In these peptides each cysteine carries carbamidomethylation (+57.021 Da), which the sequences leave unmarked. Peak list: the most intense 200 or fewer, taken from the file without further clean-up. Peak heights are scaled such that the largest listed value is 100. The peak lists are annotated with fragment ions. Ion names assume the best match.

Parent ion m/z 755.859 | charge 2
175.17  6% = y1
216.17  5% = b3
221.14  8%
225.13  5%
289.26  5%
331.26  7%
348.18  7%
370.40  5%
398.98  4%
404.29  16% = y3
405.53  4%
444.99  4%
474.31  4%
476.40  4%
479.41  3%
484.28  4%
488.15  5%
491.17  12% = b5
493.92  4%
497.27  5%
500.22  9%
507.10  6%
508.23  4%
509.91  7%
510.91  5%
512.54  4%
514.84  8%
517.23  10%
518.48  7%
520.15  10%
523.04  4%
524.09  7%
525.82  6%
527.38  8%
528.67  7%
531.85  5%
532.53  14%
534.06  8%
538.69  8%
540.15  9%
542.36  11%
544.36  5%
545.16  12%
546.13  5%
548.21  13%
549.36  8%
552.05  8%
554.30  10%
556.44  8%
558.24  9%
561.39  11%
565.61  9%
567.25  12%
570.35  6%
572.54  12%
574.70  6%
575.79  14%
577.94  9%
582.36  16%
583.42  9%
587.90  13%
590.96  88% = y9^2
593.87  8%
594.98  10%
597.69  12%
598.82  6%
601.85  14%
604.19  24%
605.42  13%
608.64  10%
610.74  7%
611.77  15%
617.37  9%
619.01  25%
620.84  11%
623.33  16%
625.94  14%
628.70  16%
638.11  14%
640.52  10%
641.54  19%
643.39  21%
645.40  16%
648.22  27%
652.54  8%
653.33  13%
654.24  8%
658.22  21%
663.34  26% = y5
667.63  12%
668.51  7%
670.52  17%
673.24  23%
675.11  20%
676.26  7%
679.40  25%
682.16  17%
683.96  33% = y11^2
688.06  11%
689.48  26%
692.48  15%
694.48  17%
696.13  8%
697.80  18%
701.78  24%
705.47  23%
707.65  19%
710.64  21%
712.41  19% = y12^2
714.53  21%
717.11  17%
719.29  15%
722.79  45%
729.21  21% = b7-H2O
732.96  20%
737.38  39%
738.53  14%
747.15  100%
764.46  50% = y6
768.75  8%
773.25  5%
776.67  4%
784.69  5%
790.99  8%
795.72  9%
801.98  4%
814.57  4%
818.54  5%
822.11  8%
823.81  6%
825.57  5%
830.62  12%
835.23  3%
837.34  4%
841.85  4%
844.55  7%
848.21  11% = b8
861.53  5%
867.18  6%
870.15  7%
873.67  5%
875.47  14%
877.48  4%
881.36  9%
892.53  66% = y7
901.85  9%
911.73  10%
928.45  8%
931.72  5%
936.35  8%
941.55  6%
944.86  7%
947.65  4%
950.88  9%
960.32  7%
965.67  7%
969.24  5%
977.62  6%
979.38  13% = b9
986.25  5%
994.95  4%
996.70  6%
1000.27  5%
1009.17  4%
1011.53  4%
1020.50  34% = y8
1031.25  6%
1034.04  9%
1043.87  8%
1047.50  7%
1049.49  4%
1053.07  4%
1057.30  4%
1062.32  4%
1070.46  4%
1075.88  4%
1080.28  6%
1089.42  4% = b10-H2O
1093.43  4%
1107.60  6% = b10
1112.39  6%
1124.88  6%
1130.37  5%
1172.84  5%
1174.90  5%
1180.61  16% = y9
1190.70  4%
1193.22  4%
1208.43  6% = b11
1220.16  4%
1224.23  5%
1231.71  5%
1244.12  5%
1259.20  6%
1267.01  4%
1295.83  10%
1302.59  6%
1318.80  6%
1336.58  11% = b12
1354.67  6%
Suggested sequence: SGADCKQTMKTQR [0.99]
Mods: only the fixed ones; Calculated mass: 1509.7028 Da; Intensity explained: 20%; Cleavages seen: 12 of 12; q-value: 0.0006; Source protein: Pleiotrophin (PTN, A0A6J0TH65); Protein's organism: Pogona vitticeps; Order not fixed by the main ion series: none

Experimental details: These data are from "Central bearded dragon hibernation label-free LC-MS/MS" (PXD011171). Organism(s): Pogona vitticeps. Digestion of the proteins employed trypsin. MS used: Orbitrap Fusion Lumos. Low-resolution MS/MS; allow 0.5 m/z on fragment masses.